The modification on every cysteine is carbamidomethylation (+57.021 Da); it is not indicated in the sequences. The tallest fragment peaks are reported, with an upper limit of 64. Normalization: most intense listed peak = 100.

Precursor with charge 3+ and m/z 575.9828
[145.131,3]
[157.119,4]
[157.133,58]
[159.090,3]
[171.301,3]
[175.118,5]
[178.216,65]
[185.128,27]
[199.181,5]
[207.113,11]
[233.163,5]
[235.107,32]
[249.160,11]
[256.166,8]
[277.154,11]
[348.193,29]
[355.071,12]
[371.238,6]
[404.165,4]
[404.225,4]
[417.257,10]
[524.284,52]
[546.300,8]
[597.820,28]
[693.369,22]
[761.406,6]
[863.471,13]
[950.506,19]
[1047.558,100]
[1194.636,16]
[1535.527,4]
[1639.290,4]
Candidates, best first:
- AIAYLFPSGLFEK(gg)R 99%
Modifications: a diglycine remnant of ubiquitin on K13
Chemical formula: C82H124N20O21
Calculated monoisotopic mass: 1724.9250 Da
Precursor mass error: +0.9 ppm
Protein match: Small ribosomal subunit protein uS9m (MRPS9, P82933)
Position in protein: 107-120
Taxon: Homo sapiens
Neutral mass: 1724.927 Da
Order taken from the database: A1-I2, Y4-L5, G9-L10
Peak labels:
m/z 157.133: a2
m/z 175.118: y1
m/z 185.128: b2
m/z 207.113: int(AY-28)
m/z 235.107: int(AY)
m/z 249.160: int(YL-28)
m/z 256.166: b3
m/z 277.154: int(YL)
m/z 348.193: int(IAY)
m/z 417.257: y2
m/z 524.284: y8^2
m/z 546.300: y3
m/z 597.820: y9^2
m/z 693.369: y4
m/z 863.471: b8
m/z 950.506: y7
m/z 1047.558: y8
m/z 1194.636: y9

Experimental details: This one is from Homo sapiens. Experimental condition: strain: HEK293T; material: cells; genotype: mysterin wild type overexpression; extract: K-ε-GG ubiquitin remnant peptide enrichment. Digestion enzyme: trypsin. Measured on Orbitrap Fusion Lumos (HCD).